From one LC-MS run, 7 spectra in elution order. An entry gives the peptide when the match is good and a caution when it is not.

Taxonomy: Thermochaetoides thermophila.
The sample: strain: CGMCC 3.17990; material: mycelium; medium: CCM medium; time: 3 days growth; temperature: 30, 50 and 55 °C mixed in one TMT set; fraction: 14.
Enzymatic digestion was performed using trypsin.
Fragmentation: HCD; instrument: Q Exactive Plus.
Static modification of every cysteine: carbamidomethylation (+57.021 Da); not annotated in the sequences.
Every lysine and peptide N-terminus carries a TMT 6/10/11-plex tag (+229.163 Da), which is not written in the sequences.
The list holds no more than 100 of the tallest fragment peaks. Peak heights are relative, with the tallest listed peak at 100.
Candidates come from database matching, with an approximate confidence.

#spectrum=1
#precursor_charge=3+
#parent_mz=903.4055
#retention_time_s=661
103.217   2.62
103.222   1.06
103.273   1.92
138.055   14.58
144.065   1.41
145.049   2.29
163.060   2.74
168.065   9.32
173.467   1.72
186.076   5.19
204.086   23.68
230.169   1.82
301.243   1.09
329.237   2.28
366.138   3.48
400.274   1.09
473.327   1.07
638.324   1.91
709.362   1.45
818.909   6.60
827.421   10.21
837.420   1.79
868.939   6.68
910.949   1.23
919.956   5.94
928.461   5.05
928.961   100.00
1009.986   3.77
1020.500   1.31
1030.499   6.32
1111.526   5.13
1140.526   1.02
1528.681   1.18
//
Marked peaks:
* 928.961 = Y1++
* 204.086 = ox HexNAc
* 138.055 = ox HexNAc fragment
* 827.421 = Y0++
* 168.065 = ox HexNAc-2H2O
* 1030.499 = Y2++
* 186.076 = ox HexNAc-H2O
* 1111.526 = Y3++
* 928.461 = b7-NH3
* 366.138 = ox HexHexNAc
* 329.237 = b1
* 638.324 = y6
* 230.169 = whole tag
* 837.420 = y8
* 709.362 = y7
* 144.065 = ox HexNAc fragment
* 301.243 = a1
* 400.274 = b2
* 1140.526 = y11
Ranking:
1) VAN[Glycan:HexNAc2Hex4]SSEQAGSYVGR [90%]
Elemental formula: C106[13C]4H179N22[15N]O55
Matched intensity: 83%
Protein: Hydrolase-like protein (CTHT_0049390, G0SB94)

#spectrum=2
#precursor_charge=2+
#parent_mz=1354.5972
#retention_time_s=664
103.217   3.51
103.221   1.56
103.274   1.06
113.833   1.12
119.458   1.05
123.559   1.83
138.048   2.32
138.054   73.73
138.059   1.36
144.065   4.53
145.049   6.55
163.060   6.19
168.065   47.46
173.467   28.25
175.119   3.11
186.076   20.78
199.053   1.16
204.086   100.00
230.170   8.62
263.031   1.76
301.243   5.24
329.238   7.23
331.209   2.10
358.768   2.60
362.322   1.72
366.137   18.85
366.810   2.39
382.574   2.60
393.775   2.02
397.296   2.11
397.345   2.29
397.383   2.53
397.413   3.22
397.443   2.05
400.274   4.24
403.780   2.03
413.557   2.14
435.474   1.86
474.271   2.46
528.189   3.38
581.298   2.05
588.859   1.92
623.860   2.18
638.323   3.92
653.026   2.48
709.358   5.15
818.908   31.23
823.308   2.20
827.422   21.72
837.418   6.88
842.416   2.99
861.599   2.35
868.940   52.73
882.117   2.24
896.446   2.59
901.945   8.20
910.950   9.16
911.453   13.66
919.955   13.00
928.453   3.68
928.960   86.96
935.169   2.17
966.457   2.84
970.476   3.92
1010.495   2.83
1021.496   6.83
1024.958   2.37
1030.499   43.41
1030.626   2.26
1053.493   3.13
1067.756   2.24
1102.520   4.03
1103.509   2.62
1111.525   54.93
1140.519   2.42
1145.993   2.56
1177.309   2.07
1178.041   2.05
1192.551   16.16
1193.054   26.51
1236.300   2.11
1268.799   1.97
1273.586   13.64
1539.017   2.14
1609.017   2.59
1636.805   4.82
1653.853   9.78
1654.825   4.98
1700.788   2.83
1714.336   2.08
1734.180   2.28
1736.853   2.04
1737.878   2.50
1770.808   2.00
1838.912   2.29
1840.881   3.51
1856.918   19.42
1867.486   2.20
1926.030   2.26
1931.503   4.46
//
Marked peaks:
* 204.086 = ox HexNAc
* 928.960 = Y1++
* 138.054 = ox HexNAc fragment
* 1111.525 = Y3++
* 168.065 = ox HexNAc-2H2O
* 1030.499 = Y2++
* 1193.054 = Y4++ isotope
* 827.422 = Y0++
* 186.076 = ox HexNAc-H2O
* 1856.918 = Y1
* 366.137 = ox HexHexNAc
* 1192.551 = Y4++
* 1273.586 = Y5++
* 230.170 = whole tag
* 329.238 = b1
* 837.418 = y8
* 301.243 = a1
* 709.358 = y7
* 144.065 = ox HexNAc fragment
* 400.274 = b2
* 638.323 = y6
* 928.453 = b7-NH3
* 528.189 = ox Hex2HexNAc
* 1053.493 = y10
* 175.119 = y1
* 966.457 = y9
* 1140.519 = y11
* 331.209 = y3
* 581.298 = y5
Ranking:
1) VANSSEQAGSYVGR plus an N-glycan near 1054 Da; its composition is open [90%]

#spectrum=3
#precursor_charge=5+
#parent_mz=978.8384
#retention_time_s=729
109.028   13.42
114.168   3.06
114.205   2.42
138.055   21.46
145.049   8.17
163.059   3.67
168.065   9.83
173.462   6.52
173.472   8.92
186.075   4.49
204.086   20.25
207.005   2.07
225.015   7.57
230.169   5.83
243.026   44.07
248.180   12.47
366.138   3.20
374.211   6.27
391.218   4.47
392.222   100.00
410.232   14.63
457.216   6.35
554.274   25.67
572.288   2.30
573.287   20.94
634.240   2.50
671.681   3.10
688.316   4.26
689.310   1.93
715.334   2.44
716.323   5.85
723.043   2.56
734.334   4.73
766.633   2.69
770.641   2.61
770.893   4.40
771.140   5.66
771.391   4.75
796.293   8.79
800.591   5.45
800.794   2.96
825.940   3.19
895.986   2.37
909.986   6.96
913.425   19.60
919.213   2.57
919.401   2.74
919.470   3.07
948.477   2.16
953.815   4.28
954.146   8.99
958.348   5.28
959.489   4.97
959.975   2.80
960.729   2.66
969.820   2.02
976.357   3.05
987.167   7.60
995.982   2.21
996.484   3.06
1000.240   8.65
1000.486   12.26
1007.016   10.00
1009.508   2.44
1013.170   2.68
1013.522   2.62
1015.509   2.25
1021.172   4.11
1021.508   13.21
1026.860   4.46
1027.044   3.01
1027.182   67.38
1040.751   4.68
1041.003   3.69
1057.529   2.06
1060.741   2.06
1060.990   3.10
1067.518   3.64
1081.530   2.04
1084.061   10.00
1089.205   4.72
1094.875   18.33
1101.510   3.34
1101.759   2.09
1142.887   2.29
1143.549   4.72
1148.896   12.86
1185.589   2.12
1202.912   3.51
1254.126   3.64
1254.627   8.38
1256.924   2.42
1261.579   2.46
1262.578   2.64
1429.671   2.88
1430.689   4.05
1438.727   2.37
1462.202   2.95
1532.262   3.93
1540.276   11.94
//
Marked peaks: -
Ranking: unidentified

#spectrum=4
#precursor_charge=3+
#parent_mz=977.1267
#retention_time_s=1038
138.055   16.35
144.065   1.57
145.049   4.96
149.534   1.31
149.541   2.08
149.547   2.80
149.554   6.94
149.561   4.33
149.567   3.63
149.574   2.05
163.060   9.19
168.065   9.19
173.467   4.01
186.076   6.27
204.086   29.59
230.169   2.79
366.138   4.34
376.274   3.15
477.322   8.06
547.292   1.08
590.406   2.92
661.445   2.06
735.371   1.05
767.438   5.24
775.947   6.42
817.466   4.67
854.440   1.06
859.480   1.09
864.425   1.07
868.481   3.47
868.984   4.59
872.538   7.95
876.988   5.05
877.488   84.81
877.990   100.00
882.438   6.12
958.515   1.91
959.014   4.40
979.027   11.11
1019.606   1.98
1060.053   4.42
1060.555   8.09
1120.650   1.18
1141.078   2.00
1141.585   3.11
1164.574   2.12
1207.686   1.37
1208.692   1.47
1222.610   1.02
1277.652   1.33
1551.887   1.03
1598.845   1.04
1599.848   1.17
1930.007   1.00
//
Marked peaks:
* 877.990 = Y1++ isotope
* 877.488 = Y1++
* 204.086 = ox HexNAc
* 138.055 = ox HexNAc fragment
* 979.027 = Y2++
* 168.065 = ox HexNAc-2H2O
* 1060.555 = Y3++ isotope
* 477.322 = y2
* 872.538 = y6
* 775.947 = Y0++
* 186.076 = ox HexNAc-H2O
* 1060.053 = Y3++
* 366.138 = ox HexHexNAc
* 376.274 = y1
* 1141.585 = Y4++ isotope
* 590.406 = y3
* 230.169 = whole tag
* 661.445 = y4
* 1141.078 = Y4++
* 1019.606 = y7
* 144.065 = ox HexNAc fragment
* 1208.692 = y9 isotope
* 1207.686 = y9
* 1120.650 = y8
Ranking:
1) N[Glycan:HexNAc2Hex6]STFPNAITK [90%]
Elemental formula: C116[13C]8H203N17[15N]2O60
Matched intensity: 78%
Protein: Secreted protein (CTHT_0049140, G0SB73)

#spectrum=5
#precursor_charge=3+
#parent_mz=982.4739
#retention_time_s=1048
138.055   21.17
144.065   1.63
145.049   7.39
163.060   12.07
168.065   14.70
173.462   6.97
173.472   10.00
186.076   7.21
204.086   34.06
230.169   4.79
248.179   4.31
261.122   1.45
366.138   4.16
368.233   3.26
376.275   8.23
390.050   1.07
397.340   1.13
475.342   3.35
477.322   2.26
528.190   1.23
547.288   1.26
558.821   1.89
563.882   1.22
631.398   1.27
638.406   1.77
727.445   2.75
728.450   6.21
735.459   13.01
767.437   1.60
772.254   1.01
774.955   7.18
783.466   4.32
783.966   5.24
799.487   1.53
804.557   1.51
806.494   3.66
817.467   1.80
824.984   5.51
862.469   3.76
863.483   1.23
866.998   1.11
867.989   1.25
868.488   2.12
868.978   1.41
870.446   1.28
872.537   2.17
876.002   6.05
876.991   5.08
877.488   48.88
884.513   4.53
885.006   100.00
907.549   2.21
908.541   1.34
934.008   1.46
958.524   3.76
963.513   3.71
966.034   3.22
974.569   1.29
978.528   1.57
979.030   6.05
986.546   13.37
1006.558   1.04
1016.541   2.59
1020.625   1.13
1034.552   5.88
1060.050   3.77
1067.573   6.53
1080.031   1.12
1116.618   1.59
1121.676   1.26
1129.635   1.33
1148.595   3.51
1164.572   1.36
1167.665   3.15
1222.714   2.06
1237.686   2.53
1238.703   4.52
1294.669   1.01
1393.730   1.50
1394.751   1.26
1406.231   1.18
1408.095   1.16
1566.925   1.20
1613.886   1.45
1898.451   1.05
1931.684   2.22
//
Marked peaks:
* 885.006 = Y1++
* 204.086 = ox HexNAc
* 138.055 = ox HexNAc fragment
* 168.065 = ox HexNAc-2H2O
* 986.546 = Y2++
* 735.459 = y4
* 376.275 = y1
* 186.076 = ox HexNAc-H2O
* 1067.573 = Y3++
* 783.966 = Y0++ isotope
* 230.169 = whole tag
* 783.466 = Y0++
* 366.138 = ox HexHexNAc
* 806.494 = y5
* 1148.595 = Y4++
* 475.342 = y2
* 368.233 = y4++
* 907.549 = y6
* 1222.714 = y9
* 638.406 = y3
* 144.065 = ox HexNAc fragment
* 261.122 = int(PY)
* 1121.676 = y8
* 528.190 = ox Hex2HexNAc
* 1020.625 = y7
Ranking:
1) N[Glycan:HexNAc2Hex6]TTLTAPYVK selected as M+1 [90%]
Elemental formula: C118[13C]8H208N16[15N]2O60
Matched intensity: 54%
Protein: 1,3-beta-glucanosyltransferase (CTHT_0035460, G0S6S8)

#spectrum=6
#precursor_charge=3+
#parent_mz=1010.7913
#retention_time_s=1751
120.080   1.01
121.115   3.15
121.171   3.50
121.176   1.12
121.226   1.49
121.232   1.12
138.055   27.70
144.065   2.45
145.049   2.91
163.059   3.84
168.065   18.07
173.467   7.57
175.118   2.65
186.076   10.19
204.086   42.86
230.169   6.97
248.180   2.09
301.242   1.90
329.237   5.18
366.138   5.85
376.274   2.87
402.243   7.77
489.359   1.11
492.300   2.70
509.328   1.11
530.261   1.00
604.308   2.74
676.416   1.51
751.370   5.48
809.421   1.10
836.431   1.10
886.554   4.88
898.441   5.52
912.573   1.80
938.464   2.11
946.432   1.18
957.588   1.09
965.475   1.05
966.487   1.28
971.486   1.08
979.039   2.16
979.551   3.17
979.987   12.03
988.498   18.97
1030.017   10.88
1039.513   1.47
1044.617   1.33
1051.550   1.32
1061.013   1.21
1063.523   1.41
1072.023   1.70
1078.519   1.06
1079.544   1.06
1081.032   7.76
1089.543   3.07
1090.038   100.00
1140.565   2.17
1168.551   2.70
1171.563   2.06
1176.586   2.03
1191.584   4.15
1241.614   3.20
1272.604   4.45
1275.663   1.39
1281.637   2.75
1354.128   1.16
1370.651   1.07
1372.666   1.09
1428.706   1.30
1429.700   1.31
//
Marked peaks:
* 1090.038 = Y1++
* 204.086 = ox HexNAc
* 138.055 = ox HexNAc fragment
* 988.498 = Y0++
* 168.065 = ox HexNAc-2H2O
* 186.076 = ox HexNAc-H2O
* 402.243 = y3
* 230.169 = whole tag
* 366.138 = ox HexHexNAc
* 898.441 = y7
* 751.370 = y6
* 329.237 = b1
* 1272.604 = Y3++
* 1191.584 = Y2++
* 1241.614 = y10
* 604.308 = y5
* 492.300 = b2
* 175.118 = y1
* 144.065 = ox HexNAc fragment
* 1140.565 = y9
* 301.242 = a1
* 966.487 = b6 isotope
* 836.431 = b5
* 1370.651 = y11
* 965.475 = b6
* 120.080 = immonium F
Ranking:
1) VYN[Glycan:HexNAc2Hex4]ETELFFSDNLR [90%]
Elemental formula: C127[13C]4H201N22[15N]O58
Matched intensity: 72%
Protein: Hydrolase-like protein (CTHT_0049390, G0SB94)

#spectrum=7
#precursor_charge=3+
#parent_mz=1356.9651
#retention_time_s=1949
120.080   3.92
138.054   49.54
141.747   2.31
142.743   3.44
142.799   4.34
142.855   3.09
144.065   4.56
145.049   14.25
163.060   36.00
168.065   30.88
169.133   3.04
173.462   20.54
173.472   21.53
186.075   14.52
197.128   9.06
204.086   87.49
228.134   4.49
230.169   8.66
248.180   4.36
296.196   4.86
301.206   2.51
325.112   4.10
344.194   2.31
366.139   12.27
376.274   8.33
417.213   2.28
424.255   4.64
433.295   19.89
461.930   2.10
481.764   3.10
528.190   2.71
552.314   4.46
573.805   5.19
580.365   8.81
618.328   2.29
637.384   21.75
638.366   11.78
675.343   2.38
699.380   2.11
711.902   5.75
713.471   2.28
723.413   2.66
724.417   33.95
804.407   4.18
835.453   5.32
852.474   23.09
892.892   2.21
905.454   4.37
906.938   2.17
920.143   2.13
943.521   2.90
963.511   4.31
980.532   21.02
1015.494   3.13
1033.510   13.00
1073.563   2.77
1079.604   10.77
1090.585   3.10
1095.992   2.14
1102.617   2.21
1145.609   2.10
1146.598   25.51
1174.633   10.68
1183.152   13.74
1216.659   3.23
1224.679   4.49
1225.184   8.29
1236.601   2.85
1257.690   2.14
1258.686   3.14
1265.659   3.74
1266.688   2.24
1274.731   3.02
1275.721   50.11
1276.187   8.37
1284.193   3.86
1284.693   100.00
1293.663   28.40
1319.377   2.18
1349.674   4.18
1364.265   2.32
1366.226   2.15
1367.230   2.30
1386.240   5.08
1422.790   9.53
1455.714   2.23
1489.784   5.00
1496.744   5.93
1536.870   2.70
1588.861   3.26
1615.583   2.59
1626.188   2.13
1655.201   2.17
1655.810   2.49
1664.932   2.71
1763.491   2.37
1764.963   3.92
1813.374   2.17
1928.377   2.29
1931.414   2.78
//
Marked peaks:
* 1284.693 = Y1++
* 204.086 = ox HexNAc
* 1275.721 = y10
* 138.054 = ox HexNAc fragment
* 724.417 = y5
* 168.065 = ox HexNAc-2H2O
* 852.474 = y6
* 637.384 = y4
* 980.532 = y7
* 433.295 = y2
* 186.075 = ox HexNAc-H2O
* 1183.152 = Y0++
* 366.139 = ox HexHexNAc
* 638.366 = y10++
* 1079.604 = y8
* 1422.790 = y11
* 197.128 = int(PV)
* 580.365 = y3
* 230.169 = whole tag
* 376.274 = y1
* 711.902 = y11++
* 835.453 = y6-NH3
* 1386.240 = Y2++
* 296.196 = int(PVV)
* 424.255 = int(PVVQ)
* 144.065 = ox HexNAc fragment
* 228.134 = int(VQ)
* 552.314 = int(PVVQQ)
* 963.511 = y7-NH3
* 1764.963 = y14
* 120.080 = immonium F
* 1258.686 = y10-NH3
* 1090.585 = b7
* 481.764 = y7-H2O++
* 169.133 = int(PV-CO)
* 943.521 = b6
* 1073.563 = b7-NH3
* 528.190 = ox Hex2HexNAc
* 301.206 = b1
* 344.194 = int(FPV)
Ranking:
1) AN[Glycan:HexNAc2Hex8]WTQLFPVVQQSGFGK selected as M+1 [90%]
Elemental formula: C169[13C]8H277N27[15N]2O78
Matched intensity: 65%
Protein: Copper acquisition factor BIM1-like domain-containing protein (CTHT_0039950, G0S8Q3)